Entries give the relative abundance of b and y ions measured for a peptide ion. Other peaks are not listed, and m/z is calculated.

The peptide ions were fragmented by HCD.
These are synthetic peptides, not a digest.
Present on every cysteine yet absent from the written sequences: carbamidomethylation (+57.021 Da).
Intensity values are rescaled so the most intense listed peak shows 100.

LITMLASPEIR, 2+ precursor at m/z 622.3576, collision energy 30
672.367(100%) (y6)
1017.540(89%) (y9)
785.452(70%) (y7)
601.330(55%) (y5)
227.175(34%) (b2)
916.492(30%) (y8)
328.223(29%) (b3)
514.298(22%) (y4)
459.264(14%) (b4)
288.203(11%) (y2)
175.119(7%) (y1)
509.273(3%) (y9²⁺)
572.348(3%) (b5)
1130.624(1%) (y10)

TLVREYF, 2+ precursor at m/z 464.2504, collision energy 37
713.362(100%) (y5)
166.086(28%) (y1)
826.446(18%) (y6)
614.293(16%) (y4)
215.139(14%) (b2)
599.351(10%) (b5)
470.309(8%) (b4)
329.150(4%) (y2)
762.414(3%) (b6)

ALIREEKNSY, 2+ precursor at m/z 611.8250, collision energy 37
840.494(100%) (b7)
712.399(65%) (b6)
182.081(44%) (y1)
269.113(38%) (y2)
477.772(38%) (b8²⁺)
185.128(30%) (b2)
954.537(26%) (b8)
454.314(24%) (b4)
583.356(17%) (b5)
1038.521(17%) (y8)
521.288(16%) (b9²⁺)
511.251(7%) (y4)
420.751(6%) (b7²⁺)
925.437(5%) (y7)
640.294(4%) (y5)
383.156(3%) (y3)
1041.569(3%) (b9)

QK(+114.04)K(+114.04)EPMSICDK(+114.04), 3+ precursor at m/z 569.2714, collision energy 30
536.213(100%) (y3)
736.329(77%) (y5)
261.156(72%) (y1)
376.183(59%) (y2)
964.423(38%) (y7)
482.715(29%) (y7²⁺)
649.297(29%) (y4)
742.384(21%) (b4)
371.204(20%) (b2)
485.742(17%) (b6²⁺)
867.370(17%) (y6)
371.696(13%) (b4²⁺)
529.258(10%) (b7²⁺)
613.342(10%) (b3)
420.222(8%) (b5²⁺)
665.816(7%) (b9²⁺)
723.329(7%) (b10²⁺)
585.800(6%) (b8²⁺)
970.477(6%) (b6)
268.610(5%) (y3²⁺)
1170.594(5%) (b8)

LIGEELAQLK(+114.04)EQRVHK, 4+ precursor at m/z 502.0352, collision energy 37
675.884(100%) (y10²⁺)
576.336(62%) (y8²⁺)
732.426(43%) (y11²⁺)
667.400(42%) (y5)
796.442(41%) (y6)
147.113(35%) (y1)
284.172(35%) (y2)
796.947(35%) (y12²⁺)
640.365(34%) (y9²⁺)
1038.580(34%) (y7)
519.794(33%) (y7²⁺)
631.350(29%) (y15³⁺)
227.175(28%) (b2)
1151.664(22%) (y8)
542.282(19%) (b5)
889.979(18%) (y14²⁺)
539.341(15%) (y4)
413.239(9%) (b4)
383.240(8%) (y3)
655.366(6%) (b6)
284.197(5%) (b3)
1279.723(5%) (y9)
334.204(4%) (y5²⁺)
398.725(4%) (y6²⁺)
1350.760(4%) (y10)
861.481(3%) (b14²⁺)